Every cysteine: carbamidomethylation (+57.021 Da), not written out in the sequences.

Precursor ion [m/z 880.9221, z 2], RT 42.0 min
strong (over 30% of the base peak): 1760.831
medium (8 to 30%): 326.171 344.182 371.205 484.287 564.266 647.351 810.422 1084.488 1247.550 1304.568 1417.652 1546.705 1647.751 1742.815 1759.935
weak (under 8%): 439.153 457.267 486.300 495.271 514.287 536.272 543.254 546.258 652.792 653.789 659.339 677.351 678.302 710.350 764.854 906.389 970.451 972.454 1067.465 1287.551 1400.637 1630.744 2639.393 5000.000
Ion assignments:
mz,ion
326.171,b3-H2O
344.182,b3
371.205,y3
457.267,b4
484.287,y4
514.287,b5
647.351,y5
652.792,y10++
659.339,b6-H2O
677.351,b6
764.854,y12-H2O++
810.422,y6
970.451,y7
1067.465,y8-NH3
1084.488,y8
1247.550,y9
1287.551,y10-NH3
1304.568,y10
1400.637,y11-NH3
1417.652,y11
1546.705,y12
1630.744,y13-NH3
1647.751,y13
1760.831,p
Interpretation: ITELGYNCYYIHSK (very high, 99%)
Mods: only the fixed ones; Calculated monoisotopic mass: 1759.8240 Da; Error: +3.2 ppm; Matched intensity: 80%; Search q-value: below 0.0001

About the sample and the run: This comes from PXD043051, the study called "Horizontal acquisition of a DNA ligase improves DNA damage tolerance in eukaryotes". In terms of species, the sample is from Adineta vaga. The sample: material: whole animal soluble protein extract. Protease for the digest: trypsin. The mass spectrometer used for acquisition was timsTOF Pro.